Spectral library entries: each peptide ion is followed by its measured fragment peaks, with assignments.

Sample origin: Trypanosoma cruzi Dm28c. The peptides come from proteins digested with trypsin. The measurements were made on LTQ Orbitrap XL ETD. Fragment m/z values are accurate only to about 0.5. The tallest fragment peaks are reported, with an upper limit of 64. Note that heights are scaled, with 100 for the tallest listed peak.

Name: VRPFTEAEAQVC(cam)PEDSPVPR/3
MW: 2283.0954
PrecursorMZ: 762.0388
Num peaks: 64
272.2 8 y2
448.9 15 y8++
465.8 12 b8++
468.3 8 y4
501.5 16 b9++
515.5 9
528.9 28 y9++
555.3 13 y5
556.4 13 b10-H2O++
565.4 45 b10++
579.2 7
581.5 7
606.1 13
615.0 72 b11++
615.9 8
642.5 8 y11++
645.5 11
649.5 7
670.5 13 y6
677.9 8 y12++
680.9 6
685.8 7 b12-H2O++
686.5 8
695.0 57 b12++
695.9 14
698.2 9
720.6 6
726.3 9
727.3 7
729.6 8
730.5 11 b6
731.6 6 b6 isotope
734.6 9 b13-H2O++
799.5 8 y7
800.7 9
801.6 7
836.2 9
865.7 8 b15++
891.2 12
892.3 13
896.4 100 y8
897.4 45 y8 isotope
898.5 10
900.2 20
900.9 9
901.6 7
909.5 7
930.5 15 b8
956.7 11
998.2 7 b18-H2O++
1001.5 13 b9
1007.0 32 b18++
1007.9 11
1043.2 7
1056.4 64 y9
1057.4 26 y9 isotope
1058.5 8
1129.5 17 b10
1130.5 7 b10 isotope
1155.5 15 y10
1156.5 7 y10 isotope
1228.7 14 b11
1229.6 11 b11 isotope
1388.6 8 b12
Reliability: secure, 99%

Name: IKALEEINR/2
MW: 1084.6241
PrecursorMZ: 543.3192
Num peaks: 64
175.1 3 y1
197.2 3
228.2 3
242.1 10 b2
289.1 4 y2
313.2 8 b3
323.2 3
341.1 7
402.2 9 y3
426.3 4 b4
428.2 3
429.4 3
432.3 3
436.8 3
443.4 3
445.0 3
452.3 4
463.3 3
469.5 5
470.2 4
478.4 7
480.3 3
482.2 3
483.3 3
485.4 3
486.9 44 y8++
488.1 3
490.1 3
491.4 8
495.3 3
496.4 3
497.3 6
498.4 8
499.3 5
500.5 3
503.4 4
506.3 4
507.3 5
508.4 5
509.3 5
510.4 4
511.6 4
512.6 3
513.3 6 y4-H2O
514.3 6
515.2 7
516.1 5
516.9 3
518.2 4
555.3 3 b5
579.3 2
609.2 4
638.7 3
647.2 2
660.3 32 y5
661.3 8 y5 isotope
670.3 3
684.3 6 b6
691.4 2
740.8 2
773.4 26 y6
774.4 10 y6 isotope
844.4 100 y7
845.4 40 y7 isotope
Reliability: secure, 99%

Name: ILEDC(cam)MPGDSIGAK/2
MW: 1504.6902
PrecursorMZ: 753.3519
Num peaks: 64
270.1 23
275.1 20 y3
358.2 24
387.1 38
405.2 28
452.2 16
471.4 25
475.3 54 y5
518.2 25 y10++
521.3 23
522.3 16
579.0 16
590.4 17 y6
592.3 16
593.3 16
598.4 23
603.2 21 a5
616.3 28
620.2 25
621.4 17
631.3 37 b5
640.4 26 y12++
647.3 43 y7
649.2 35
653.4 19
671.4 17
686.2 17
689.3 16
690.6 29
696.6 31 y13++
697.3 22
699.5 63
700.4 34
701.5 16
706.5 22
707.3 16
708.4 23
709.6 19
712.8 18
713.8 29
716.1 21
717.3 17
718.3 19
723.5 17
724.6 29
725.6 26
726.4 60
727.5 16
762.3 32 b6
763.3 41
833.3 20
834.5 33
835.4 16
859.5 16 b7
875.4 100 y9
876.4 29 y9 isotope
905.7 16
1034.6 24
1035.4 74 y10
1036.4 24 y10 isotope
1150.4 77 y11
1151.4 35 y11 isotope
1279.4 78 y12
1280.4 44 y12 isotope
Reliability: secure, 99%

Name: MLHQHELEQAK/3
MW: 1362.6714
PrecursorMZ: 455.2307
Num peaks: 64
172.0 5
217.1 14 a2
218.1 5
245.1 5 b2
266.1 5
270.1 5
310.3 9
323.2 4
324.4 7 b5++
346.2 6 y3
361.2 4
364.2 4 b3-H2O
366.2 5
368.3 5
371.2 4
374.0 43 y9+++
374.8 9
380.3 4
382.2 8 b3
385.3 4
388.6 12 b6++
389.5 7
392.0 7
396.3 4
407.4 4
408.3 5
409.2 11
410.2 14
411.4 14
414.4 5
415.4 5
417.9 4
419.1 7
420.1 10
421.1 6
422.4 7
423.4 9
424.4 7
425.3 6
426.3 8
427.4 13
428.4 14
429.6 4
475.2 7 y4
482.9 26 y8-H2O++
483.8 10
507.9 4
510.1 4
541.0 4
542.9 8
544.0 4
551.2 8
552.1 5
560.4 100 y9++
561.3 12
588.4 19 y5
589.3 10 y5 isotope
608.0 5
609.4 6 b10++
617.0 35 y10++
647.4 4 b5
717.4 9 y6
718.4 4 y6 isotope
854.4 6 y7
Reliability: secure, 99%